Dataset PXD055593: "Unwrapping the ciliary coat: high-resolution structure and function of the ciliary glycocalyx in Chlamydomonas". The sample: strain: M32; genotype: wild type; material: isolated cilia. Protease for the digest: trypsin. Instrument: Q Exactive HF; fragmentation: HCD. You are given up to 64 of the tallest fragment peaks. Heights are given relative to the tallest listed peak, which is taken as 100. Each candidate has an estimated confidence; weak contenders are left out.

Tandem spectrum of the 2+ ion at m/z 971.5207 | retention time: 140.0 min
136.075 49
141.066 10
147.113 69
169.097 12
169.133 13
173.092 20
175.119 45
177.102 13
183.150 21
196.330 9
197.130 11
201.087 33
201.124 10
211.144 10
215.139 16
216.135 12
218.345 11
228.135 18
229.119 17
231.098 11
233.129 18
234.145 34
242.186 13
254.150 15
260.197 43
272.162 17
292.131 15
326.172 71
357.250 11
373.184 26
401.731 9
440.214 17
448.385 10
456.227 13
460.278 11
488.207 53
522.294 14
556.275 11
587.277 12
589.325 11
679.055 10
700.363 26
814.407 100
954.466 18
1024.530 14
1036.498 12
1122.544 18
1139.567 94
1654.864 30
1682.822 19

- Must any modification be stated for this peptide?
  No modifications to list.

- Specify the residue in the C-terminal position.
  Lysine, written K.

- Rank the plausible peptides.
  1. RTDDVINPLDITEAELK, probability 0.99

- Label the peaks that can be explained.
  147.113 y1 | 260.197 y2 | 460.278 y4 | 589.325 y5 | 373.184 b3 | 488.207 b4 | 587.277 b5 | 700.363 b6 | 814.407 b7 | 456.227 b8^2 | 1024.530 b9 | 1139.567 b10 | 1682.822 b15 | 242.186 y2-H2O | 1122.544 b10-NH3 | 173.092 internal EA-CO | 183.150 internal PL-CO | 197.130 internal IT-H2O | 201.087 internal EA | 201.124 internal LD-CO | 211.144 internal PL | 215.139 internal IT | 228.135 internal IN | 229.119 internal LD | 231.098 internal TE | 326.172 internal PLD | 440.214 internal NPLD

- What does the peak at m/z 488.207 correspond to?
  Peak at m/z 488.207, assigned b4: the first 4 residues (RTDD), charge 1+.

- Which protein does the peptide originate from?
  UspA domain-containing protein (CHLRE_03g211521v5, A0A2K3DZW6), residues 21 to 37.